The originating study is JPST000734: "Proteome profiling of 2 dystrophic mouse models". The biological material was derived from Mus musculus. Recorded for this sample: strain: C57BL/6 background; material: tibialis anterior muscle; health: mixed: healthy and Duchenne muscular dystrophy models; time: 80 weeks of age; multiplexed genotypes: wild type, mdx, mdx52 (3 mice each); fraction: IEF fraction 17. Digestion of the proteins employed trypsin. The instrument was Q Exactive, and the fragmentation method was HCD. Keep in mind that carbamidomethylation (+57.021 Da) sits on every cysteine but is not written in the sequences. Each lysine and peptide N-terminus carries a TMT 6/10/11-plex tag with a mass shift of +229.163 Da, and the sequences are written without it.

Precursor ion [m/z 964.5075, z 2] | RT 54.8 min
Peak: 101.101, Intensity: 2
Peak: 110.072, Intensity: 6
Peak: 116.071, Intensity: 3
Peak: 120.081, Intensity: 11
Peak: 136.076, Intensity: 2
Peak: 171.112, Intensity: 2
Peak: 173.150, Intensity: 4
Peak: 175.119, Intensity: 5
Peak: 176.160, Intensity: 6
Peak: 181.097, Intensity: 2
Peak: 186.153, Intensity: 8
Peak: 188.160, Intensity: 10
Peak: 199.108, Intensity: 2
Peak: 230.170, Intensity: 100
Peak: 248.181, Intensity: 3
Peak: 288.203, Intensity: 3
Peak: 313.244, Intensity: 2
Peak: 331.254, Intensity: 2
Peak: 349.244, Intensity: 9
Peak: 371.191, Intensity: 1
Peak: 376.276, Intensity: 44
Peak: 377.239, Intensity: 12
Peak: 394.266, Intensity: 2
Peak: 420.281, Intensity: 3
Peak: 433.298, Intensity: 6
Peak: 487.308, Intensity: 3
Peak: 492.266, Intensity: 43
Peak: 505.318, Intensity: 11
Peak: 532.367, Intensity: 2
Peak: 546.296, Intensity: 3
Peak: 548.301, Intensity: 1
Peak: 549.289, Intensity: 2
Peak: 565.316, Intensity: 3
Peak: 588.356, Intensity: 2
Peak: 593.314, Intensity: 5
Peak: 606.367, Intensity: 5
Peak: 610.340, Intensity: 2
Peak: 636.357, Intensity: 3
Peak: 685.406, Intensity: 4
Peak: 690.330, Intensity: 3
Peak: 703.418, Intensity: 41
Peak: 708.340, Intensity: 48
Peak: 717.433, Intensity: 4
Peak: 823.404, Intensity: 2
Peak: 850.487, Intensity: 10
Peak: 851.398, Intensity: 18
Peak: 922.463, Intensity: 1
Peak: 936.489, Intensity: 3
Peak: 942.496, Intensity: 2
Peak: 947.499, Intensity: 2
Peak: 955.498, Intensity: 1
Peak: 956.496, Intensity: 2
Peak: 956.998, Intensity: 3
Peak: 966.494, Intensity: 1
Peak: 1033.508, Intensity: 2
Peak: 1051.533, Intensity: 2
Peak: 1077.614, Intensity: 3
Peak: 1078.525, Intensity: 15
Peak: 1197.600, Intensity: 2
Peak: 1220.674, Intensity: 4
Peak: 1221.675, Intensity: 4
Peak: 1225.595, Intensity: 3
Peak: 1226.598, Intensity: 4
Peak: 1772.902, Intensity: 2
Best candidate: FDTDE[Methyl]LNFPTEK
Est. probability: 0.90
Modified residues: methylation on E5; Chemical formula: C82[13C]8H136N16[15N]2O28; Monoisotopic mass: 1926.9981 Da; Mass error: +1.2 ppm; Share of listed intensity explained: 80%; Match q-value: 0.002; Protein match: Sodium/potassium-transporting ATPase subunit alpha-2 (Atp1a2, Q6PIE5); Protein positions: 568-579; Taxon: Mus musculus
Assignments:
- immonium F, 120.08
- int. PT-CO, 171.11
- int. PT-H2O, 181.10
- int. PT, 199.11
- tag ion, 230.17
- a1, 349.24
- int. E[Methyl]LN, 371.19
- y1, 376.28
- b1, 377.24
- y2-H2O, 487.31
- b2, 492.27
- y2, 505.32
- a3, 565.32
- y3-H2O, 588.36
- b3, 593.31
- y3, 606.37
- y4-H2O, 685.41
- b4-H2O, 690.33
- y4, 703.42
- b4, 708.34
- a5, 823.40
- y5, 850.49
- b5, 851.40
- y6-NH3, 947.50
- precursor-H2O²⁺, 955.50
- y7, 1077.61
- b7, 1078.53
- a8, 1197.60
- y8, 1220.67
- y8 iso1, 1221.68
- b8, 1225.60
- b8 iso1, 1226.60